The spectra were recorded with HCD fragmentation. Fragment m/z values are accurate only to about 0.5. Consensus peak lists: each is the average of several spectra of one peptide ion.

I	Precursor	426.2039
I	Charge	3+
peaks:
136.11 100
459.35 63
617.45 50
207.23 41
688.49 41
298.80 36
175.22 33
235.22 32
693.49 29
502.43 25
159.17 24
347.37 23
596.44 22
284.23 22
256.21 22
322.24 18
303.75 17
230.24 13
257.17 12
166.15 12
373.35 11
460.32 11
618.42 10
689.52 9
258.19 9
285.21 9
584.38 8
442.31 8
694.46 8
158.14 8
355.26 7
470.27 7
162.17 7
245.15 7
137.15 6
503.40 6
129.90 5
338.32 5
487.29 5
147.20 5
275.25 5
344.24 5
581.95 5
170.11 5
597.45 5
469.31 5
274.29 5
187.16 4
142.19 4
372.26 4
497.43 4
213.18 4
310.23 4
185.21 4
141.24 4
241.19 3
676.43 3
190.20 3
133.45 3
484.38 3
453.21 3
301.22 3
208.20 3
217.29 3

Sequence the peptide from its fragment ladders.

Precursor at m/z 426.2039 and 3+, hence neutral mass 1275.590 Da.

y ions, from the C-terminus, starting at water plus a proton (19.018):
y1 175.22: +156.20 = R
y2 322.24: +147.02 = F
y3 459.35: +137.11 = H
y4 596.44: +137.09 = H
y5 693.49: +97.05 = P
The last y ion falls 583.11 short of MH+, which corresponds to a gap, left open

b ladder as read from the N-terminus, with a proton (1.007) as the base:
b2 284.23: +283.22 = a gap that could be P + W
b3 355.26: +71.03 = A
b4 469.31: +114.05 = N
b5 584.38: +115.07 = D

Partial sequence: {283.22}ANDPHHFR.

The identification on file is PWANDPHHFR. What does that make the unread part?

PW weighs 283.132, for the gap of 283.22.
Total: 1275.590 Da calculated, 1275.590 Da from the precursor.

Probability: 99%
Explained peaks:
158.14  y_1-NH3
159.17  Imm-W
175.22  y_1
230.24  y_3^2+
235.22  b_4^2+
256.21  a_2
284.23  b_2
298.80  y_4^2+
322.24  y_2
347.37  y_5^2+
355.26  b_3
442.31  y_3-NH3
459.35  y_3
460.32  y_3 M+1
469.31  b_4
497.43  y_8^2+
584.38  b_5
596.44  y_4
597.45  y_4 M+1
693.49  y_5
694.46  y_5 M+1